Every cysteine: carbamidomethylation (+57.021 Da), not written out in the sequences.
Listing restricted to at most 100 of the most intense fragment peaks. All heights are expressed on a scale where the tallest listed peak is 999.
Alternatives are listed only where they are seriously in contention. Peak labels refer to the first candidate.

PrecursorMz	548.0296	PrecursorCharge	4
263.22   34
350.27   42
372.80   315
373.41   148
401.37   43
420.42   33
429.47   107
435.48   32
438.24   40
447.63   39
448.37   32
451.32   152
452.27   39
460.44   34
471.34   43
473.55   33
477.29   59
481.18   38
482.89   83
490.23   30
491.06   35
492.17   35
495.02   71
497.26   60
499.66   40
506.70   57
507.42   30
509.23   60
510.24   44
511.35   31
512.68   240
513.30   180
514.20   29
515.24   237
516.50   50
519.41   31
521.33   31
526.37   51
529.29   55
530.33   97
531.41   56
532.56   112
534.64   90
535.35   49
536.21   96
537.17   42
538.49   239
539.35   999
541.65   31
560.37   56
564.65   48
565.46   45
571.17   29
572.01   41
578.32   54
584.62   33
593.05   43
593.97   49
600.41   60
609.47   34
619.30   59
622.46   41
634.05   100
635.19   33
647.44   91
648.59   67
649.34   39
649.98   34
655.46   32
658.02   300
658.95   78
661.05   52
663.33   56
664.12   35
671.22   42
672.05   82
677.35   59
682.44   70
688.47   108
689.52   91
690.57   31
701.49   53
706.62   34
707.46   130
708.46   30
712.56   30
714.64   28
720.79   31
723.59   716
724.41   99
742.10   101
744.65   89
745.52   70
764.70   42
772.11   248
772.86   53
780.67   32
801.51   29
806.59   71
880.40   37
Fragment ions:
  451.32 y3
  647.44 y5
  744.65 y6
  372.80 y6²⁺
  723.59 b13²⁺
  482.89 b13³⁺
  772.11 b14²⁺
  515.24 b14³⁺
  452.27 y3 13C
Call: SNEEKLPAPHNVEPPVFER
Estimated confidence: 99%
Calculated mass: 2188.0913 Da | Share of listed intensity explained: 23%

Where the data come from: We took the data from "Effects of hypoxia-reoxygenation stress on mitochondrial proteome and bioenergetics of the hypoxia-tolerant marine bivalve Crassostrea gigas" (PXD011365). Species sampled: Magallana gigas. Recorded for this sample: material: gill mitochondria; extract: phosphoprotein-enriched mitochondrial proteins. Protease: trypsin. Fragments were measured at unit resolution, so match them within 0.5 m/z.